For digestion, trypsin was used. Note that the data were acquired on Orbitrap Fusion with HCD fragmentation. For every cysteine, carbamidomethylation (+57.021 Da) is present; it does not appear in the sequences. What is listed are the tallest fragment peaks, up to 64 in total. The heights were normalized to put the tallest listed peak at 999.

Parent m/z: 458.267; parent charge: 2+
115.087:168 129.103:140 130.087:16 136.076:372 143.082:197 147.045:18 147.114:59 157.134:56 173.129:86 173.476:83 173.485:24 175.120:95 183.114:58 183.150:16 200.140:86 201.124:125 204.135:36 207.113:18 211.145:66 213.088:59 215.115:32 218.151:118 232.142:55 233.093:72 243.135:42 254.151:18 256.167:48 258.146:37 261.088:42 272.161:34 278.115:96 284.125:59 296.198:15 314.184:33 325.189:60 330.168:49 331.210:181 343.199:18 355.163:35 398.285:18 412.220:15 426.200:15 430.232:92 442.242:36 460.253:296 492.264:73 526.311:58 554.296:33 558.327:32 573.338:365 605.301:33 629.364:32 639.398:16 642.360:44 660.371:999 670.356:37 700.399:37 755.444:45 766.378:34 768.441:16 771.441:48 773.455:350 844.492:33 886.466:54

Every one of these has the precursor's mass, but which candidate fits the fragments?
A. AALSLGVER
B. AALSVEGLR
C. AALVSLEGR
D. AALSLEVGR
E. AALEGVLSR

(D)

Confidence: 99%
Ions assigned:
175.120	y1+
232.142	y2+
331.210	y3+
460.253	y4+
573.338	y5+
660.371	y6+
773.455	y7+
844.492	y8+
143.082	b2+
256.167	b3+
343.199	b4+
215.115	y2-NH3+
314.184	y3-NH3+
442.242	y4-H2O+
642.360	y6-H2O+
755.444	y7-H2O+
325.189	b4-H2O+
115.087	a2+
173.129	internal LS-CO
183.114	internal LS-H2O
201.124	internal LS
243.135	internal LE
254.151	internal ALS-H2O
272.161	internal ALS
330.168	internal SLE
Another precursor seems to contribute: YNLPDAAAKPDAK/3 at m/z 458.57, with y1+ 147.114, y2+ 218.151, b2+ 278.115, y4+ 430.232, y5+ 558.327, y6+ 629.364, y7+ 700.399, y8+ 771.441, y9+ 886.466